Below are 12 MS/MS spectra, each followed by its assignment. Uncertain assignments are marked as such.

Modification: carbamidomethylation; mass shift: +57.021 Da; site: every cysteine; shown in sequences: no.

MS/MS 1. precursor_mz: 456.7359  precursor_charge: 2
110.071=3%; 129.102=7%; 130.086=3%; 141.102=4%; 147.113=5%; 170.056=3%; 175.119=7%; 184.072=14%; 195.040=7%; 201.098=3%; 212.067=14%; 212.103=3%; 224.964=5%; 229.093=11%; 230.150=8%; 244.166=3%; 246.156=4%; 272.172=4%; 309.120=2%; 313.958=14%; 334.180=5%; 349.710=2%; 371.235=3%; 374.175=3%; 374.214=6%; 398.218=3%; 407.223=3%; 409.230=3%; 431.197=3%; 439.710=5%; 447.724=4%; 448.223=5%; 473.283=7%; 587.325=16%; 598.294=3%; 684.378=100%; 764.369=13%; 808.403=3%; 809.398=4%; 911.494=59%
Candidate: NNPNVQAR (confident)
PTMs: none | Theoretical neutral mass: 911.4573 Da | Explained intensity: 49% | Order not shown by the fragments: none
Fragment ions: {"175.119": "y1", "201.098": "a2", "212.067": "b2-NH3", "212.103": "int(NP)", "229.093": "b2", "246.156": "y2", "309.120": "b3-NH3", "334.180": "y6-NH3²⁺", "374.214": "y3", "448.223": "precursor-NH3²⁺", "473.283": "y4", "587.325": "y5", "684.378": "y6"}

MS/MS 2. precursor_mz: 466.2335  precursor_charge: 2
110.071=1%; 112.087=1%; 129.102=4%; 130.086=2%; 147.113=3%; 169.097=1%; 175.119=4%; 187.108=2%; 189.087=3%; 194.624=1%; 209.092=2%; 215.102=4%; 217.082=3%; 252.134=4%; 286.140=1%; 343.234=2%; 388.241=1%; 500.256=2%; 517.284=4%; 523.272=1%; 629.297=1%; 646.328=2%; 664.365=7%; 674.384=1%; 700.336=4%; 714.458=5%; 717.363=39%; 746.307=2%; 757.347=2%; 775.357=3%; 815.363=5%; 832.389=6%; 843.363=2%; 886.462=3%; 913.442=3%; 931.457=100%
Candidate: DVAEERGR (likely) or VDAEERGR (unlikely)
Two adjacent residues could be the other way round.
Fragment ions under the best match: {"112.087": "imm. R-NH3", "175.119": "y1", "187.108": "a2", "215.102": "b2", "286.140": "b3", "388.241": "y3", "500.256": "y4-NH3", "517.284": "y4", "629.297": "y5-NH3", "646.328": "y5", "717.363": "y6", "757.347": "b7", "931.457": "precursor"}

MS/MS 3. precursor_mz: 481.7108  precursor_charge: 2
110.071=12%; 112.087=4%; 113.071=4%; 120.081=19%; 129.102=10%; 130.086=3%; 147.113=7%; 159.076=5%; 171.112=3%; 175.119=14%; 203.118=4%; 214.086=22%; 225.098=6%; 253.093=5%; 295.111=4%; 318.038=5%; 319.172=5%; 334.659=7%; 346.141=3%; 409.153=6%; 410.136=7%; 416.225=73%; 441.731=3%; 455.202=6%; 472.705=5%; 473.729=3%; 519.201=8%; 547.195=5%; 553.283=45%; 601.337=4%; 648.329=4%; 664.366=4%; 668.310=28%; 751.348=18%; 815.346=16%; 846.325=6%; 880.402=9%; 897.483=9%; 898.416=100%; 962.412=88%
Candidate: FM(+15.99)DHPSGR (confident)
PTMs: oxidation on M2 | Theoretical neutral mass: 961.4076 Da | Explained intensity: 63% | Order not shown by the fragments: S6-G7
Fragment ions: {"110.071": "imm. H", "112.087": "imm. R-NH3", "120.081": "imm. F", "175.119": "y1", "225.098": "int(DH-CO)", "253.093": "int(DH)", "295.111": "b2", "319.172": "y3", "334.659": "y6²⁺", "346.141": "b3-CH4SO", "410.136": "b3", "416.225": "y4", "472.705": "precursor-H2O²⁺", "519.201": "a4", "547.195": "b4", "553.283": "y5", "668.310": "y6", "751.348": "y7-CH4SO", "815.346": "y7", "962.412": "precursor"}

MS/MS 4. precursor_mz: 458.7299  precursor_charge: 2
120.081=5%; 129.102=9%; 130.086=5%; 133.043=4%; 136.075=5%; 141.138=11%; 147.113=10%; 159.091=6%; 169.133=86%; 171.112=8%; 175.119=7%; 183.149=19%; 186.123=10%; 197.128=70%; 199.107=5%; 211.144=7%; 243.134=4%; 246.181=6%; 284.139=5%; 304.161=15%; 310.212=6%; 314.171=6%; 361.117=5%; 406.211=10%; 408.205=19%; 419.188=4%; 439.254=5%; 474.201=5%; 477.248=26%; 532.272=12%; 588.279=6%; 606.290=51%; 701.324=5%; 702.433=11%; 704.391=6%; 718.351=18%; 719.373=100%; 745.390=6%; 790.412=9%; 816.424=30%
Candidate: TPWLDER (confident)
PTMs: none | Theoretical neutral mass: 915.4450 Da | Explained intensity: 16% | Order not shown by the fragments: none
Fragment ions: {"159.091": "imm. W", "171.112": "a2", "175.119": "y1", "199.107": "b2", "304.161": "y2", "408.205": "y6²⁺", "419.188": "y3", "532.272": "y4", "701.324": "y5-NH3", "718.351": "y5"}

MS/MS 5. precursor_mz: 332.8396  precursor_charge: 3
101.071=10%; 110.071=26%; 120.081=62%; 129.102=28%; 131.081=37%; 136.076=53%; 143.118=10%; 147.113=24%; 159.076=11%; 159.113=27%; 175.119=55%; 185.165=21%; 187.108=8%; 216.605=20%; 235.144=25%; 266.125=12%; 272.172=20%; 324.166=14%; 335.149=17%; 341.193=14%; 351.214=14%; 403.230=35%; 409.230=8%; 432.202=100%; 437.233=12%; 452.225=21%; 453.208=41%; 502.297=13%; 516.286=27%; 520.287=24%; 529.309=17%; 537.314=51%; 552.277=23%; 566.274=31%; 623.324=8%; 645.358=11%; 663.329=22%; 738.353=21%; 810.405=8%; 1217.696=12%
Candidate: SVHQIPCR (confident)
PTMs: only the fixed ones | Theoretical neutral mass: 995.4971 Da | Explained intensity: 31% | Order not shown by the fragments: S1-V2
Fragment ions: {"101.071": "imm. Q", "110.071": "imm. H", "159.113": "a2", "175.119": "y1", "187.108": "b2", "216.605": "y3²⁺", "324.166": "b3", "335.149": "y2", "432.202": "y3", "452.225": "b4", "810.405": "y6"}

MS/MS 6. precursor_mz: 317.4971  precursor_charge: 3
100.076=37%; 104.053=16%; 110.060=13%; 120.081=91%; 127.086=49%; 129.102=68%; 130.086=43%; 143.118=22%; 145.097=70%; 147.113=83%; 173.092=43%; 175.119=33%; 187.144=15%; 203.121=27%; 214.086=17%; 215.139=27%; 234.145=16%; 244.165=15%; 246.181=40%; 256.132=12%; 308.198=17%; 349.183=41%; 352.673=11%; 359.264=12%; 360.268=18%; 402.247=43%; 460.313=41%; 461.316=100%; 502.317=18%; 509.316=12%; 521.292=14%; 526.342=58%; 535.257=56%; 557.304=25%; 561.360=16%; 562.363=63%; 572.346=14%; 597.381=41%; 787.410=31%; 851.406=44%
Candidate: VFM(+15.99)THATK (confident)
PTMs: oxidation on M3 | Theoretical neutral mass: 949.4691 Da | Explained intensity: 29% | Order not shown by the fragments: T4-T7
Fragment ions: {"104.053": "imm. M", "120.081": "imm. F", "129.102": "y1-H2O", "130.086": "y1-NH3", "147.113": "y1", "352.673": "y6²⁺", "557.304": "y5", "787.410": "y7-CH4SO", "851.406": "y7"}

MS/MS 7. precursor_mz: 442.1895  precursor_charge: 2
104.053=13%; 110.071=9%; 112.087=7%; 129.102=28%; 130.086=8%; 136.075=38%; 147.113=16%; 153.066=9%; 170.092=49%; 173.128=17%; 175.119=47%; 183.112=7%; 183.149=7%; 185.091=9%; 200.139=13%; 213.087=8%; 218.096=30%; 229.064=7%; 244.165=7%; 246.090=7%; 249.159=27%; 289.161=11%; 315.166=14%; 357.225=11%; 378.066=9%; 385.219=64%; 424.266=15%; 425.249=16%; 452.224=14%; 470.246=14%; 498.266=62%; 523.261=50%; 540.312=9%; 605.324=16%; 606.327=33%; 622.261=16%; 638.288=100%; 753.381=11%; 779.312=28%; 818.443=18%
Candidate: NMDAYNR (confident)
PTMs: none | Theoretical neutral mass: 882.3654 Da | Explained intensity: 37% | Order not shown by the fragments: N1-M2
Fragment ions: {"104.053": "imm. M", "112.087": "imm. R-NH3", "136.075": "imm. Y", "175.119": "y1", "218.096": "a2", "229.064": "b2-NH3", "246.090": "b2", "289.161": "y2", "452.224": "y3", "523.261": "y4", "638.288": "y5"}

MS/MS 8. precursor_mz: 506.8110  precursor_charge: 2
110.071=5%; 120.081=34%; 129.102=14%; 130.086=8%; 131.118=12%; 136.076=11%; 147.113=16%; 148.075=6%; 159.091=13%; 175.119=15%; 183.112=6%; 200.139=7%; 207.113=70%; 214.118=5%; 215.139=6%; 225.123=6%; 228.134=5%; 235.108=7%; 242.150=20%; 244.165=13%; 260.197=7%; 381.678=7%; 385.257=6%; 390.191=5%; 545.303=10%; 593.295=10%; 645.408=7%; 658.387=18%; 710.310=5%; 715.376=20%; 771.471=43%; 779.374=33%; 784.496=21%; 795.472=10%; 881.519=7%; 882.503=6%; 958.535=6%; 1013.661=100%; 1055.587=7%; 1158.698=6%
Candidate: LQLLELQR (confident)
PTMs: none | Theoretical neutral mass: 1011.6077 Da | Explained intensity: 20% | Order not shown by the fragments: L1-Q2, E5-Q7
Fragment ions: {"175.119": "y1", "225.123": "b2-NH3", "242.150": "b2", "545.303": "y4", "658.387": "y5", "771.471": "y6", "881.519": "y7-H2O", "882.503": "y7-NH3"}

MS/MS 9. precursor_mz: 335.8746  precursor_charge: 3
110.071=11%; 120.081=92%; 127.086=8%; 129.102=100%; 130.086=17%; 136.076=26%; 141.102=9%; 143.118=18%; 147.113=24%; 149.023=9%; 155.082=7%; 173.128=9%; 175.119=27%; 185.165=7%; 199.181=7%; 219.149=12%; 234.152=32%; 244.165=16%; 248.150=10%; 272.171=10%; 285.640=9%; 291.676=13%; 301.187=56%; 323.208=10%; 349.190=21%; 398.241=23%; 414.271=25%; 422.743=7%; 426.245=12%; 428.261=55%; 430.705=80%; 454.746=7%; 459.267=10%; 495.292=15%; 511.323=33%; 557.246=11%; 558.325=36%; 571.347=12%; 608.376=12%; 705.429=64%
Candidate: NGILPVAPPK (probable)
PTMs: none | Theoretical neutral mass: 1004.6019 Da | Explained intensity: 26% | Order not shown by the fragments: N1-L4, V6-P8
Fragment ions: {"129.102": "y1-H2O", "130.086": "y1-NH3", "147.113": "y1", "244.165": "y2", "323.208": "y3-H2O", "398.241": "b4", "495.292": "b5", "511.323": "y5", "608.376": "y6"}

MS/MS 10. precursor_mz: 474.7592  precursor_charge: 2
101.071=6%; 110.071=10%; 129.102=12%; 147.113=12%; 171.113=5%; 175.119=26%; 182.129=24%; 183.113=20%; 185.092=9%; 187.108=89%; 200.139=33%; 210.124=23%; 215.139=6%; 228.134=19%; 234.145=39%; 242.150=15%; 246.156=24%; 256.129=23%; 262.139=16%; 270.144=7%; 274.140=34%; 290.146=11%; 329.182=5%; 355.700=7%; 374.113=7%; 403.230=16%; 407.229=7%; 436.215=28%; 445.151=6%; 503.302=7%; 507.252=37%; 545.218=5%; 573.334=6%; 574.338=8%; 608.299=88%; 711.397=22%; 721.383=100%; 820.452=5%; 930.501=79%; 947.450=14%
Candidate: QVITASSSR (confident)
PTMs: none | Theoretical neutral mass: 947.5036 Da | Explained intensity: 41% | Order not shown by the fragments: none
Fragment ions: {"101.071": "a1", "175.119": "y1", "200.139": "a2", "210.124": "b2-H2O", "215.139": "int(IT)", "228.134": "b2", "436.215": "y4", "507.252": "y5", "608.299": "y6", "721.383": "y7", "820.452": "y8"}

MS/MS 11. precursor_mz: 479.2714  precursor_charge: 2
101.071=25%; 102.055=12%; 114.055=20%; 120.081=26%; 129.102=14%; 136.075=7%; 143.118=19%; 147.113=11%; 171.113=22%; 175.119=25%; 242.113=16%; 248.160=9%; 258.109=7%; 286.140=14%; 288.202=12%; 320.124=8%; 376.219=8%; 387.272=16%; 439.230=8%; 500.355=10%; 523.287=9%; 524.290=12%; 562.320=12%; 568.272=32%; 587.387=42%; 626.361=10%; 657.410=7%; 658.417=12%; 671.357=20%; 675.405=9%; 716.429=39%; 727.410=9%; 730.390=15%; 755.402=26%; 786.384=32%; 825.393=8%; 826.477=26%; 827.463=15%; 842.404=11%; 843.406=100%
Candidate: (+42.01)-AQESLVLR (confident)
PTMs: acetylation on the N-terminus | Theoretical neutral mass: 956.5291 Da | Explained intensity: 35% | Order not shown by the fragments: none
Fragment ions: {"101.071": "imm. Q", "102.055": "imm. E", "114.055": "b1", "175.119": "y1", "242.113": "b2", "288.202": "y2", "387.272": "y3", "500.355": "y4", "587.387": "y5", "716.429": "y6", "826.477": "y7-H2O", "827.463": "y7-NH3"}

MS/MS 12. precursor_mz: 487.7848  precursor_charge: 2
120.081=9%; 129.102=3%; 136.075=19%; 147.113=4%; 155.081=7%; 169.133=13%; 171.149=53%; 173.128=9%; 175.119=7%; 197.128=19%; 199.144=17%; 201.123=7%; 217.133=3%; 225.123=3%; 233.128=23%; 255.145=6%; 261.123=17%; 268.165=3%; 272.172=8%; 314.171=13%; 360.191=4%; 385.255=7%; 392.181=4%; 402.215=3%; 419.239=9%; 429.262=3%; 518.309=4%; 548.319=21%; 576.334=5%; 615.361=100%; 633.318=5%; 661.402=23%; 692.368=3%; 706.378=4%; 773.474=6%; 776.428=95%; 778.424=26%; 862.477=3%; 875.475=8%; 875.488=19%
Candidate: VVDLYIPR (confident)
PTMs: none | Theoretical neutral mass: 973.5597 Da | Explained intensity: 46% | Order not shown by the fragments: none
Fragment ions: {"136.075": "imm. Y", "171.149": "a2", "175.119": "y1", "199.144": "b2", "255.145": "y2-NH3", "272.172": "y2", "314.171": "b3", "385.255": "y3", "392.181": "int(DLY)", "548.319": "y4", "661.402": "y5", "776.428": "y6"}

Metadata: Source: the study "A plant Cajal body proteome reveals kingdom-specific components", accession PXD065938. Organism of origin: Nicotiana benthamiana. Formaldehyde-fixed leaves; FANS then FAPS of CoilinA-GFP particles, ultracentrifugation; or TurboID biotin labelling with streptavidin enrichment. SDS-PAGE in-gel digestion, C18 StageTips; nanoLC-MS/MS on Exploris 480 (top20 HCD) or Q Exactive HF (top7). The digestion used trypsin. Charge deconvolution was applied to those fragments whose charge was readable.